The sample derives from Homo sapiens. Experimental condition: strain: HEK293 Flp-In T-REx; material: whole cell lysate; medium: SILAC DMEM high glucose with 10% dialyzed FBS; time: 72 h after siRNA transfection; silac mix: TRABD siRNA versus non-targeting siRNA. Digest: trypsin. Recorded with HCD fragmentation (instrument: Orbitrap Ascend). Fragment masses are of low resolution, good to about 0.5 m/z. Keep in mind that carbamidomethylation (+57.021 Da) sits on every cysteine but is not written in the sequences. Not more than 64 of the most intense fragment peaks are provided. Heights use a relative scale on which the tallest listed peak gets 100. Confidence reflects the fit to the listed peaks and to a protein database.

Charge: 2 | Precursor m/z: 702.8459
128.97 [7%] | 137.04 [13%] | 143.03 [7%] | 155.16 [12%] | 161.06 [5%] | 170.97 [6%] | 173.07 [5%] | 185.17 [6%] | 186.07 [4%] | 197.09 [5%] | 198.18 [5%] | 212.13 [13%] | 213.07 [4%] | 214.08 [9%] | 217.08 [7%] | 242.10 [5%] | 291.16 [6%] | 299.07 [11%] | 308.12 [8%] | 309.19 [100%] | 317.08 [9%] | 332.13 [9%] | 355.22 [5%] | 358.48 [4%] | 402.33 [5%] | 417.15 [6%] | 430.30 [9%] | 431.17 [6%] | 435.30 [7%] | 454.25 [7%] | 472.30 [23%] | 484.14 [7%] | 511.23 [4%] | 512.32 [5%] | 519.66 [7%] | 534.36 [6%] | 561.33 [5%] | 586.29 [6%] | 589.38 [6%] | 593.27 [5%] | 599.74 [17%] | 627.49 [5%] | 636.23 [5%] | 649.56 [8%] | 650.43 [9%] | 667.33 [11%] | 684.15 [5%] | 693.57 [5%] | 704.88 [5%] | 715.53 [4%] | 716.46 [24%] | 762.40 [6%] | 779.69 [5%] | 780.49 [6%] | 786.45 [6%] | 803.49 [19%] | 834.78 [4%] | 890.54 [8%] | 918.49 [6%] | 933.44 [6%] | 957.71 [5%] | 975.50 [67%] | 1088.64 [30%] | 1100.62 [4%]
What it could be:
1. TSQLGDSPFYPGK[Label:13C(6)15N(2)] (prob. 0.99)
Modifications: a heavy SILAC label on K13 | Chemical formula: C57[13C]6H93N13[15N]2O21 | Share of listed intensity explained: 56% | Bond coverage: 9 of 12 | Protein: Nuclear pore complex protein Nup153 (NUP153, P49790) | Location: 251-263 | Taxon: Homo sapiens | Residues whose order the peaks leave open: T1-Q3, P8-F9
Assignments:
| m/z | ion |
|---|---|
| 309.19 | y(3) |
| 975.50 | y(9) |
| 1088.64 | y(10) |
| 716.46 | y(6) |
| 472.30 | y(4) |
| 803.49 | y(7) |
| 599.74 | y(11)-H2O++ |
| 212.13 | y(2) |
| 155.16 | y(1) |
| 299.07 | b(3)-H2O |
| 317.08 | b(3) |
| 430.30 | b(4) |
| 454.25 | y(4)-H2O |
| 933.44 | b(9) |
| 291.16 | y(3)-H2O |
| 918.49 | y(8) |
| 161.06 | a(2) |